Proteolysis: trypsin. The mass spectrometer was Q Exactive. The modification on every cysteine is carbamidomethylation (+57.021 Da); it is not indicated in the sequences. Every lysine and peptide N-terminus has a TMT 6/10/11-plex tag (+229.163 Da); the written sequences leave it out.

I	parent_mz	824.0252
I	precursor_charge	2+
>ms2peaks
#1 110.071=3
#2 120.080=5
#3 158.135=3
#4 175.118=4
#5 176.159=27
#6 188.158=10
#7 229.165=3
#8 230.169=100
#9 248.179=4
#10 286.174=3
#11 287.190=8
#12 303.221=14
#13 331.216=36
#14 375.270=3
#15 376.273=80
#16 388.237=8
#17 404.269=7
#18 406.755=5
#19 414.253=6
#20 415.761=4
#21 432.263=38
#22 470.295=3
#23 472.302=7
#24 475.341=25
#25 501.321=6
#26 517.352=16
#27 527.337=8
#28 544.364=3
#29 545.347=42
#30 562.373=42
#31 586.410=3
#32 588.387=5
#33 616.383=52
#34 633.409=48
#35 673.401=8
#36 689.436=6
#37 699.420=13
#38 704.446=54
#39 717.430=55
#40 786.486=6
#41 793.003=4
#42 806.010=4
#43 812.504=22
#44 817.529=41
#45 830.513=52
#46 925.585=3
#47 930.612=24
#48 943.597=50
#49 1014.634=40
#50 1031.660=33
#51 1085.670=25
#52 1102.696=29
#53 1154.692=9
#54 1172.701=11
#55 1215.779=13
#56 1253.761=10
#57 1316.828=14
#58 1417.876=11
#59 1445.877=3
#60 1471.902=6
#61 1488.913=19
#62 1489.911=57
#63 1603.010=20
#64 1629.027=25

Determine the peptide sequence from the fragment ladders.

A neutral mass of 1646.036 Da follows from the precursor at m/z 824.0252 with charge 2+.

y series, C-terminal end first, starting from the mass of water plus a proton (19.018):
y1 376.273: +357.255 = K(+229.16)
y2 475.341: +99.068 = V
y3 562.373: +87.032 = S
y4 633.409: +71.036 = A
y5 704.446: +71.037 = A
y6 817.529: +113.083 = L/I
y7 930.612: +113.083 = L/I
y8 1031.660: +101.048 = T
y9 1102.696: +71.036 = A
y10 1215.779: +113.083 = L/I
y11 1316.828: +101.049 = T
The last y ion falls 330.22 short of MH+, which corresponds to T with the terminal +229.16

b series from the N-terminal end, starting value H+ (1.007):
b1 331.216: +330.209 = T with the terminal +229.16
b2 432.263: +101.047 = T
b3 545.347: +113.084 = L/I
b4 616.383: +71.036 = A
b5 717.430: +101.047 = T
b6 830.513: +113.083 = L/I
b7 943.597: +113.084 = L/I
b8 1014.634: +71.037 = A
b9 1085.670: +71.036 = A
b10 1172.701: +87.031 = S
Between the last b ion and the whole peptide (MH+ - H2O): 456.33 = tentatively K(+229.16) + V, order unknown

Matched peptide: TTLATLLAASVK. Calculated mass: 1646.038 Da. The mass differences alone cannot distinguish L from I.

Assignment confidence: almost certain
Interpreted peaks: 230.169: whole tag | 286.174: int TLA | 303.221: a1+ | 331.216: b1+ | 376.273: y1+ | 404.269: a2+ | 414.253: b2-H2O+ | 432.263: b2+ | 475.341: y2+ | 517.352: a3+ | 527.337: b3-H2O+ | 544.364: y3-H2O+ | 545.347: b3+ | 562.373: y3+ | 588.387: a4+ | 616.383: b4+ | 633.409: y4+ | 689.436: a5+ | 699.420: b5-H2O+ | 704.446: y5+ | 717.430: b5+ | 812.504: b6-H2O+ | 817.529: y6+ | 830.513: b6+ | 925.585: b7-H2O+ | 930.612: y7+ | 943.597: b7+ | 1014.634: b8+ | 1031.660: y8+ | 1085.670: b9+ | 1102.696: y9+ | 1154.692: b10-H2O+ | 1172.701: b10+ | 1215.779: y10+ | 1253.761: b11-H2O+ | 1316.828: y11+